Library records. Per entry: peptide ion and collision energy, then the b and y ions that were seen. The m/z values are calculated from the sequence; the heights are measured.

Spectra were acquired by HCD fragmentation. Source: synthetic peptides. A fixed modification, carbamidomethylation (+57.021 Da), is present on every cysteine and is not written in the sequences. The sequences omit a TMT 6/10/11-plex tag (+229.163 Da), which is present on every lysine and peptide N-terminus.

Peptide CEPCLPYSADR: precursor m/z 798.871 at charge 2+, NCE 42
[175.119, 100] <y1>
[290.146, 7] <y2>
[361.183, 6] <y3>
[390.201, 62] <b1>
[448.215, 7] <y4>
[519.243, 64] <b2>
[604.274, 1] <y10++>
[611.278, 4] <y5>
[616.296, 9] <b3>
[708.331, 23] <y6>
[776.327, 38] <b4>
[821.415, 5] <y7>
[889.411, 18] <b5>
[981.446, 2] <y8>
[1078.499, 27] <y9>

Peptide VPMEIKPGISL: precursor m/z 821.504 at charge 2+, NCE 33
[329.239, 100] <b1>
[426.291, 2] <b2>
[486.292, 13] <y5>
[557.332, 2] <b3>
[578.862, 26] <b6++>
[627.388, 1] <b7++>
[655.899, 8] <b8++>
[657.389, 9] <y10++>
[686.374, 8] <b4>
[712.441, 20] <b9++>
[755.957, 14] <b10++>
[799.459, 6] <b5>
[843.550, 10] <y6>
[956.634, 5] <y7>
[1085.677, 3] <y8>
[1156.716, 6] <b6>
[1216.717, 1] <y9>
[1313.770, 56] <y10>

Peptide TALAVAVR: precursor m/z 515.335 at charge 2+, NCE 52
[175.119, 86] <y1>
[274.187, 7] <y2>
[331.218, 27] <b1>
[345.224, 7] <y3>
[402.255, 64] <b2>
[444.293, 5] <y4>
[515.330, 92] <y5>
[586.376, 100] <b4>
[628.414, 3] <y6>
[685.445, 19] <b5>
[699.451, 7] <y7>
[756.482, 2] <b6>